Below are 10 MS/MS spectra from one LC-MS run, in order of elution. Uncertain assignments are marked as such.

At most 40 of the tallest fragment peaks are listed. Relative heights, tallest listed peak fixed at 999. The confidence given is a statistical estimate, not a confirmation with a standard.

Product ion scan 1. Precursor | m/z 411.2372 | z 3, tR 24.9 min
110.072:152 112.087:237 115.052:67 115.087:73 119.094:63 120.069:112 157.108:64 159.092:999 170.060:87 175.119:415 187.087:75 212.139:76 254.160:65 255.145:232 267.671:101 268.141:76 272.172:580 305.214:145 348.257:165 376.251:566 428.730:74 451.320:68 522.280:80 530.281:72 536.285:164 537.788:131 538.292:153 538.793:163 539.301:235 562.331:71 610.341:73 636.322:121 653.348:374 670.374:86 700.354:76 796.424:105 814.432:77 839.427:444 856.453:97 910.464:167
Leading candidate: [+304.2071]-AWNQRPR (confidence 0.95)
Explained peaks:
112.087 → Imm-R-17
157.108 → y1-18
159.092 → Imm-W
175.119 → y1
254.160 → y2-18
255.145 → y2-17
272.172 → y2
305.214 → tag ion
348.257 → a1
376.251 → b1
428.730 → y6^2+
539.301 → y4-17
562.331 → b2
653.348 → y5-17
670.374 → y5
839.427 → y6-17
856.453 → y6

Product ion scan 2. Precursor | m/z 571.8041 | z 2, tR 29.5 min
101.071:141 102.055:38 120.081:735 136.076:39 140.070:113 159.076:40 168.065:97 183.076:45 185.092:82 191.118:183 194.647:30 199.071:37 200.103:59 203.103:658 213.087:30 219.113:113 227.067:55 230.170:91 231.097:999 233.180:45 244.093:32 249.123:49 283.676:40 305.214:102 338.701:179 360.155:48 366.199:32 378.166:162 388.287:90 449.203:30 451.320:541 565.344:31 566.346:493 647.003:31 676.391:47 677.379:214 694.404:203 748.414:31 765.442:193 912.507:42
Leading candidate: TEFAQDK[+304.2071] (confidence 0.99)
Explained peaks:
101.071 → Imm-Q
102.055 → Imm-E
120.081 → Imm-F
191.118 → int. FA-28
200.103 → int. AQ
203.103 → a2
213.087 → b2-18
219.113 → int. FA
231.097 → b2
244.093 → int. QD
305.214 → tag ion
360.155 → b3-18
378.166 → b3
449.203 → b4
451.320 → y1
566.346 → y2
676.391 → y3-18
677.379 → y3-17
694.404 → y3
748.414 → y4-17
765.442 → y4
912.507 → y5

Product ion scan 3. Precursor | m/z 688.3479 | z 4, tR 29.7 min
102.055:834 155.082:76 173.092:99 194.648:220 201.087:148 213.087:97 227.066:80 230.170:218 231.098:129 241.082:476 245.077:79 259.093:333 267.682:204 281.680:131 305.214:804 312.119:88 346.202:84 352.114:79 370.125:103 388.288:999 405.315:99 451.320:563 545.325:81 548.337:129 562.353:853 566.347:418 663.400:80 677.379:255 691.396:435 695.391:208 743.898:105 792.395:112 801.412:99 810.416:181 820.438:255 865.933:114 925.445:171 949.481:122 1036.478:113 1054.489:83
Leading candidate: K[+304.2071]EEEEAEDK[+304.2071]EDDEDK[+304.2071] (confidence 0.90); or [+304.2071]-KEEEEAEDK[+304.2071]EDDEDK[+304.2071] (confidence 0.10)
The peaks do not settle the modification site.
Explained peaks for the leading candidate:
102.055 → Imm-E
173.092 → int. EA-28
201.087 → int. EA
227.066 → int. ED-18
231.098 → int. EE-28
241.082 → int. EE-18
245.077 → int. ED
259.093 → int. EE
281.680 → b2^2+
305.214 → tag ion
346.202 → b3^2+
405.315 → a1
451.320 → y1
545.325 → b2-17
548.337 → y2-18
562.353 → b2
566.347 → y2
663.400 → a3
677.379 → y3-18
691.396 → b3
695.391 → y3
743.898 → y7^2+
801.412 → y8^2+
810.416 → y4
820.438 → b4
865.933 → y9^2+
925.445 → y5
949.481 → b5
1036.478 → y6-18
1054.489 → y6

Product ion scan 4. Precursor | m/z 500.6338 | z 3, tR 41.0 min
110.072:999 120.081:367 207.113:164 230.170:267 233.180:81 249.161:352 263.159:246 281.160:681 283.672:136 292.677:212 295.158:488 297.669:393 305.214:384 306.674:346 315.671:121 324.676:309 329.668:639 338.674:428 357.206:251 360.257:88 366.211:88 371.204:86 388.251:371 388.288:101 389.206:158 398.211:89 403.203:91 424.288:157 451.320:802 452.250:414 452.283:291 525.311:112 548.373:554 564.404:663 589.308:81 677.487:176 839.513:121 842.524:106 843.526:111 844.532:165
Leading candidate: [+304.2071]-M[+15.9949]HSFILK[+304.2071] (confidence 0.99)
Explained peaks:
110.072 → Imm-H
120.081 → Imm-F
295.158 → b2^2+
305.214 → tag ion
329.668 → b3-18^2+
338.674 → b3^2+
403.203 → b4-18^2+
451.320 → y1
452.250 → b1
525.311 → b2-64
564.404 → y2
589.308 → b2
677.487 → y3

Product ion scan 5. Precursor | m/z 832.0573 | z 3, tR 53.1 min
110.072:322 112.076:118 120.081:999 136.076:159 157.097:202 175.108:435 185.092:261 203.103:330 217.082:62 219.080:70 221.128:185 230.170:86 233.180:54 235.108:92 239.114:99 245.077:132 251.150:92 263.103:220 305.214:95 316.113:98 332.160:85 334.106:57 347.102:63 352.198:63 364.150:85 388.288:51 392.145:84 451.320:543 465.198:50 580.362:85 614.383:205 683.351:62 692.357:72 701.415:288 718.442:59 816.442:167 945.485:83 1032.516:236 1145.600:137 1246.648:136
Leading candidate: TTFDEAM[+15.9949]ADLHTLSEDSYK[+304.2071] (confidence 0.99)
Explained peaks:
110.072 → Imm-H
120.081 → Imm-F
136.076 → Imm-Y
175.108 → a2
185.092 → b2-18
203.103 → b2
217.082 → int. SE
219.080 → int. AM[+15.9949]
235.108 → int. FD-28
239.114 → int. HT
245.077 → int. DE
251.150 → int. LH
263.103 → int. FD
305.214 → tag ion
316.113 → int. DEA
332.160 → b3-18
334.106 → int. M[+15.9949]AD
352.198 → int. LHT
364.150 → int. TFD
392.145 → int. FDE
451.320 → y1
465.198 → b4
614.383 → y2
683.351 → y9-18^2+
692.357 → y9^2+
701.415 → y3
816.442 → y4
945.485 → y5
1032.516 → y6
1145.600 → y7
1246.648 → y8

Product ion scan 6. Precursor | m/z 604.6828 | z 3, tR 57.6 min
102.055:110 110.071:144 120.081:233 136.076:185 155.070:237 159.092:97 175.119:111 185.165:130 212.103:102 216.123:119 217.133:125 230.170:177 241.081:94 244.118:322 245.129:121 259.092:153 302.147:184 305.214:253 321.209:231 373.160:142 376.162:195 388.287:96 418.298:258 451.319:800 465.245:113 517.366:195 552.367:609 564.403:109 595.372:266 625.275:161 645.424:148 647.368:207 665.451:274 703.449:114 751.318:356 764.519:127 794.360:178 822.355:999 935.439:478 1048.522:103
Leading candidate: [+304.2071]-C[+57.0215]C[+57.0215]S[-18.0106]GAIIVLTK[+304.2071] (confidence 0.90)
Explained peaks:
305.214 → tag ion
451.319 → y1
465.245 → b1
552.367 → y2
625.275 → b2
665.451 → y3
751.318 → b4
764.519 → y4
794.360 → a5
822.355 → b5
935.439 → b6
1048.522 → b7

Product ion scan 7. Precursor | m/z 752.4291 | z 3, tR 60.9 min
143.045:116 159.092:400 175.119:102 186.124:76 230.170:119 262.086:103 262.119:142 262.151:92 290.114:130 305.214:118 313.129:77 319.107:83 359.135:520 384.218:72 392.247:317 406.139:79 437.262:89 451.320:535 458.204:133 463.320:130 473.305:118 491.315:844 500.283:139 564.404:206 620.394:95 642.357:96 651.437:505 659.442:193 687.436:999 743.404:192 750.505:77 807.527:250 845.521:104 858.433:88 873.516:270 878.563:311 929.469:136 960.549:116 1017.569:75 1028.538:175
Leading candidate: [+304.2071]-SVPVWSGM[+15.9949]NVAGVSLK[+304.2071] (confidence 0.99)
Explained peaks:
159.092 → Imm-W
262.086 → int. M[+15.9949]N
305.214 → tag ion
319.107 → int. GM[+15.9949]N
392.247 → b1
406.139 → int. SGM[+15.9949]N
451.320 → y1
463.320 → a2
473.305 → b2-18
491.315 → b2
564.404 → y2
651.437 → y3
659.442 → a4
687.436 → b4
750.505 → y4
807.527 → y5
845.521 → a5
873.516 → b5
878.563 → y6
960.549 → b6
1017.569 → b7

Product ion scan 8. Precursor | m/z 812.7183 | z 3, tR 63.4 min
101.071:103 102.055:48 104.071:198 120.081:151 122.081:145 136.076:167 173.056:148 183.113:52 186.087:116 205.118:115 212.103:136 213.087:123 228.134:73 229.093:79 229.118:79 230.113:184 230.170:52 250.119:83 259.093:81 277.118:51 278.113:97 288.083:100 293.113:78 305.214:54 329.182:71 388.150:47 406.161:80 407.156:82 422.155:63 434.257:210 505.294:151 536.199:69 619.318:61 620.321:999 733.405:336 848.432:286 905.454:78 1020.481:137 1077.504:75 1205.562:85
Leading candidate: [+304.2071]-EADLDHYSAIIM[+15.9949]DEAHER with an M+1 precursor (confidence 0.35); or anything else (confidence 0.65)
Explained peaks:
102.055 → Imm-E
136.076 → Imm-Y
229.118 → int. DL
305.214 → tag ion
434.257 → b1
505.294 → b2
620.321 → b3
733.405 → b4
848.432 → b5

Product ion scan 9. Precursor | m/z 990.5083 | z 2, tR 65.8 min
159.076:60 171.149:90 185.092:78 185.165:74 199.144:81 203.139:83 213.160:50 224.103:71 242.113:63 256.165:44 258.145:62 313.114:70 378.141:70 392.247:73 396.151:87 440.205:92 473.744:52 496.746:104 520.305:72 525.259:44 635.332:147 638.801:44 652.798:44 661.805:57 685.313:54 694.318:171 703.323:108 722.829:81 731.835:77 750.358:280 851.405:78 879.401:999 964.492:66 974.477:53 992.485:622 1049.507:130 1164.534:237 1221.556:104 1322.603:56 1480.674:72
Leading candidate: [+304.2071]-SQDDEIGDGTTGVVVLA (confidence 0.99)
Explained peaks:
159.076 → int. GT
171.149 → int. VV-28
185.165 → int. VL-28
199.144 → int. VV
203.139 → y2
213.160 → int. VL
256.165 → int. GVV
258.145 → int. TGV
392.247 → b1
520.305 → b2
635.332 → b3
750.358 → b4
851.405 → a5
879.401 → b5
964.492 → a6
974.477 → b6-18
992.485 → b6
1049.507 → b7
1164.534 → b8
1221.556 → b9
1322.603 → b10
1480.674 → b12

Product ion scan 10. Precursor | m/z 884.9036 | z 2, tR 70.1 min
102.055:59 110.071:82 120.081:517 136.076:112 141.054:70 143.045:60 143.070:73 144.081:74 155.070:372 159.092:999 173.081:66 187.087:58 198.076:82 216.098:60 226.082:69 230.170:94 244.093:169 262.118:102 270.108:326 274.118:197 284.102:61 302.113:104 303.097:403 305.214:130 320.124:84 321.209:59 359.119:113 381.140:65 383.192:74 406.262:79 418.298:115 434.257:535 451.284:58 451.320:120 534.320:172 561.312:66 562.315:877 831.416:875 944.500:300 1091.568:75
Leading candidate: [+304.2071]-EQPGDLFNEDWD (confidence 0.99)
Explained peaks:
102.055 → Imm-E
120.081 → Imm-F
159.092 → Imm-W
216.098 → int. NE-28
226.082 → int. NE-18
244.093 → int. NE
262.118 → int. FN
270.108 → int. PGD
302.113 → y2-18
305.214 → tag ion
320.124 → y2
359.119 → int. NED
383.192 → int. PGDL
406.262 → a1
434.257 → b1
534.320 → a2
562.315 → b2
831.416 → b5
944.500 → b6
1091.568 → b7

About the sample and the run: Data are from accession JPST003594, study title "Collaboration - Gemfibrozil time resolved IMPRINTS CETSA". Sampled organism(s): Homo sapiens. Recorded for this sample: strain: PC3; fraction: 18. Digestion was done with trypsin. Spectra from Q Exactive, fragmentation method HCD.